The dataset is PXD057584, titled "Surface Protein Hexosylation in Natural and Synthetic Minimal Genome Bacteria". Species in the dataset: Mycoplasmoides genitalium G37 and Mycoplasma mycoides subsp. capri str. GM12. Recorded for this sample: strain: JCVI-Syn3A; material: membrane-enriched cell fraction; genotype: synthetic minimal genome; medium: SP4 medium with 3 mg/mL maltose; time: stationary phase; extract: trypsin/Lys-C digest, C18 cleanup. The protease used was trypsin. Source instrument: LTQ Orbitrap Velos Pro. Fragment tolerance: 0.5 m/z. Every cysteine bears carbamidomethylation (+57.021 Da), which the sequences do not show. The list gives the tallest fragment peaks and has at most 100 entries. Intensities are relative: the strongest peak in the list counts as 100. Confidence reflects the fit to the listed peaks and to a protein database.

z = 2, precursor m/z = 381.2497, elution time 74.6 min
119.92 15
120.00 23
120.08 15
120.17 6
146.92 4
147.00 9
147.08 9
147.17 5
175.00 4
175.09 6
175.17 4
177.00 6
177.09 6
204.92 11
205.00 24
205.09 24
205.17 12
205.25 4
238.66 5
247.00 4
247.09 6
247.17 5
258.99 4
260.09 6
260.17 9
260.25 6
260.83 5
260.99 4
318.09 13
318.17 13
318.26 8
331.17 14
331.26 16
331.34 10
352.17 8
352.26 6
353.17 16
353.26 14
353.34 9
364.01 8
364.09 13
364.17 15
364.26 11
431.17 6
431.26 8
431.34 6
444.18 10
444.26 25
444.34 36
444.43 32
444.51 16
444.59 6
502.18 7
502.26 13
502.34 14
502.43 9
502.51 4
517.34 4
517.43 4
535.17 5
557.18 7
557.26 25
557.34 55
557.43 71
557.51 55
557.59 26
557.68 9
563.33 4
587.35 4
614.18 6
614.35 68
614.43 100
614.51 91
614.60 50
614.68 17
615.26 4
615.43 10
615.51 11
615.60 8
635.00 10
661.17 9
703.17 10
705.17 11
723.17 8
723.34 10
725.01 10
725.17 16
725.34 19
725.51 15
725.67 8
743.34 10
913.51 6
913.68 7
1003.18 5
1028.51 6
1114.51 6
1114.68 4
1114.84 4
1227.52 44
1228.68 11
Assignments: y1 = 147.08, a2 = 177.00, b2 = 205.09, y2 = 260.17, b3 = 318.17, y3 = 331.26, b4 = 431.26, y4 = 444.34, b5 = 502.34, y5 = 557.43, y6 = 614.43
Matches:
#1 FGLLAIK: 99%
Modified residues: none
Elemental formula: C38H64N8O8
Calculated mass: 760.4847 Da
Precursor error: +0.2 ppm
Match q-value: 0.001
From protein: Chromosomal replication initiator protein DnaA (dnaA, Q6MUM7)
Precursor neutral mass: 760.485 Da
Termini: one end was not made by the enzyme
Stretches of unproven order: none